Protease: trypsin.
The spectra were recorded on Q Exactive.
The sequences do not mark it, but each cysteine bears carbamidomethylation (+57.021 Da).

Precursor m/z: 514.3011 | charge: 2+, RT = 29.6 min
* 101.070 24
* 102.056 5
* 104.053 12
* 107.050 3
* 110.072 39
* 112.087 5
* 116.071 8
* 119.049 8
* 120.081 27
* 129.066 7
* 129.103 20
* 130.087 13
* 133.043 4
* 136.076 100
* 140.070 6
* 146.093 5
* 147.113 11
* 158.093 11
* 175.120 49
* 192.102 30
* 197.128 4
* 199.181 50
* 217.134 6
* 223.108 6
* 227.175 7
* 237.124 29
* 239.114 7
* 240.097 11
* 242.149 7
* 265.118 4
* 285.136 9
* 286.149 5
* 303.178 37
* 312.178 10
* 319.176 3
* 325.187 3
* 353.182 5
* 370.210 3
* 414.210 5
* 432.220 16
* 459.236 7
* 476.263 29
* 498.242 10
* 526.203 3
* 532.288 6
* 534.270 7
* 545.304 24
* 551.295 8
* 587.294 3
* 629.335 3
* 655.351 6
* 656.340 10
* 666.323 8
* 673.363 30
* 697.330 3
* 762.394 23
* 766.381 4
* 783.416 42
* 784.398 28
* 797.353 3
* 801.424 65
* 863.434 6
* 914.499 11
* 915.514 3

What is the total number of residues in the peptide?
It has 8 residues.

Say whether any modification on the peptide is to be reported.
Modifications to report: none.

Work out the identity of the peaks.
m/z 175.120: y1+
m/z 303.178: y2+
m/z 432.220: y3+
m/z 545.304: y4+
m/z 673.363: y5+
m/z 801.424: y6+
m/z 914.499: y7+
m/z 227.175: b2+
m/z 158.093: y1-NH3+
m/z 286.149: y2-NH3+
m/z 414.210: y3-H2O+
m/z 655.351: y5-H2O+
m/z 656.340: y5-NH3+
m/z 783.416: y6-H2O+
m/z 784.398: y6-NH3+
m/z 199.181: a2+
m/z 242.149: int. IQ
m/z 370.210: int. IQQ
m/z 101.070: imm(Q)
m/z 102.056: imm(E)
m/z 112.087: imm(R-NH3)

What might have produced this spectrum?
IIQQLEQR, firm

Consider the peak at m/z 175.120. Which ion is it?
m/z 175.120: y1+, the last residue (R), charge 1+.